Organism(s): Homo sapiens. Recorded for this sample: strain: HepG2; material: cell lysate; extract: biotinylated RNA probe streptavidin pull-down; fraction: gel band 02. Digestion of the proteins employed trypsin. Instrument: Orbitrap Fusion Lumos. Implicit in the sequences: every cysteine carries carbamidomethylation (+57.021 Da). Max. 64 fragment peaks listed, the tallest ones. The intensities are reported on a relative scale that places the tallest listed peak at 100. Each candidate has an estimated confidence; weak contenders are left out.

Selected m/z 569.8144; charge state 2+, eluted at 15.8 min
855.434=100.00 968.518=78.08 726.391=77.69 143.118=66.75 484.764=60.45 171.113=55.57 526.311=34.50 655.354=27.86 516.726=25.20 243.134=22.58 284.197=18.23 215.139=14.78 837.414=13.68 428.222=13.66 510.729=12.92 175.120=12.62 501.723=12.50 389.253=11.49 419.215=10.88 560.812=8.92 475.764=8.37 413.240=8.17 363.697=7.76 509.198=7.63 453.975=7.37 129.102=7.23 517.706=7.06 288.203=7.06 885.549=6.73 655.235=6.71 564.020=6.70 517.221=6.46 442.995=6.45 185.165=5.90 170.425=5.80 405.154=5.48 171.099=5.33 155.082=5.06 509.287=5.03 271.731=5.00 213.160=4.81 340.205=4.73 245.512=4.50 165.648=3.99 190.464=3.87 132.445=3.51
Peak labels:
- 175.120: y1 +R
- 288.203: y2 +L
- 389.253: y3 +T
- 526.311: y4 +H
- 655.354: y5 +E
- 726.391: y6 +A
- 363.697: y6^2
- 855.434: y7 +E
- 428.222: y7^2
- 968.518: y8 +I
- 484.764: y8^2
- 171.113: b2 +AV
- 284.197: b3 +I
- 413.240: b4 +E
- 509.287: y4-17
- 419.215: y7-18^2
- 143.118: a2
- 560.812: p-18^2
- 185.165: int VI-28
- 213.160: int VI
- 215.139: int TL
- 243.134: int IE
Sequence: AVIEAEHTLR
Certainty: 99%
Runners-up: -
Calculated mass: 1137.6142 Da; Mass error: +0.0 ppm; Explained intensity: 78%; Bond coverage: 8 of 9; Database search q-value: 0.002; Protein: ATP-dependent RNA helicase A (DHX9, Q08211); Position in protein: 828-837; Taxon: Homo sapiens; Specificity: one end was not made by the enzyme